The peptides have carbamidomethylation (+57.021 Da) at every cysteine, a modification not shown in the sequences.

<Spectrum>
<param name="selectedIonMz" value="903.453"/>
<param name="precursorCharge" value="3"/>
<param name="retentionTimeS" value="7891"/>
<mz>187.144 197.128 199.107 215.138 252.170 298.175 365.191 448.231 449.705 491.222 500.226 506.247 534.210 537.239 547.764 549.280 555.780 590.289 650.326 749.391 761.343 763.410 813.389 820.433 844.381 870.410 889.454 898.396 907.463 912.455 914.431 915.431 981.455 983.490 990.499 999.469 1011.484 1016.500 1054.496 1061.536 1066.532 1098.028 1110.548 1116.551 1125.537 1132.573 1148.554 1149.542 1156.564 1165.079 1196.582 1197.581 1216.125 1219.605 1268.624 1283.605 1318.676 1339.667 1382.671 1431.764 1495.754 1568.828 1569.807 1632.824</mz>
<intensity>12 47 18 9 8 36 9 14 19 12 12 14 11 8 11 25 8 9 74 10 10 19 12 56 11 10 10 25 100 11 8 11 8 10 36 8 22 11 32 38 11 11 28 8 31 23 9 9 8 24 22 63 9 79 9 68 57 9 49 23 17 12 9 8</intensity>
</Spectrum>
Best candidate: LTTPTYGDLNHIVSAAM(ox)SGITTCLR, weak / LTTPTYGDLNHLVSAAM(ox)SGITTCLR, weak
These differ only by I and L, which have the same mass.
Observed mass: 2707.337 Da
Ion assignments, assuming the first:
* 907.463 = y8+
* 1219.605 = y12-CH4SO+
* 650.326 = y5+
* 1283.605 = y12+
* 1318.676 = y13-CH4SO+
* 820.433 = y7+
* 1382.671 = y13+
* 197.128 = b2-H2O+
* 1061.536 = y10-CH4SO+
* 298.175 = b3-H2O+
* 990.499 = y9-CH4SO+
* 1054.496 = y9+
* 1125.537 = y10+
* 549.280 = y4+
* 1431.764 = y14-CH4SO+
* 1132.573 = y11-CH4SO+
* 1196.582 = y11+
* 763.410 = y6+
* 199.107 = internal TP
* 1495.754 = y14+
* 448.231 = y3+
* 187.144 = a2+
* 1016.500 = y19++
* 1098.028 = y20++
* 889.454 = y8-H2O+
* 1148.554 = y21++
* 365.191 = internal LNH
* 215.138 = b2+
* 1632.824 = y15+
* 1116.551 = y21-CH4SO++

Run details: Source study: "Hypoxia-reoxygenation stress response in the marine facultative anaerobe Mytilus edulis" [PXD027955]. The sample analysed here came from Mytilus edulis. Recorded for this sample: material: digestive gland mitochondria; extract: phosphoprotein enrichment; treatment: normoxic control. The sample was digested using trypsin. Analysis was carried out on Q Exactive.